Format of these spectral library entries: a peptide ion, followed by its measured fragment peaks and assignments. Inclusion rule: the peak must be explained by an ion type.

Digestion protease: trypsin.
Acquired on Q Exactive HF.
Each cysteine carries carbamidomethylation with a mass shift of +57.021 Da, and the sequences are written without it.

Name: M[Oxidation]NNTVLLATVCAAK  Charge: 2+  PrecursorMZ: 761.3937
  129.102/1000 = y1-H2O
  133.043/170 = immonium C(cam)
  147.113/608 = y1
  185.165/443 = internal-VL-CO
  201.123/255 = y2-NH3
  213.160/255 = internal-VL
  218.150/174 = y2
  262.086/465 = b2
  359.102/129 = b3-NH3
  376.128/214 = b3
  449.217/327 = y4
  459.165/210 = b4-H2O
  477.176/204 = b4
  548.286/163 = y5
  649.333/205 = y6
  720.369/354 = y7
  833.454/381 = y8
  946.539/555 = y9
  1045.602/193 = y10
  1146.655/154 = y11
  1260.691/72 = y12
Chance of being right: 99%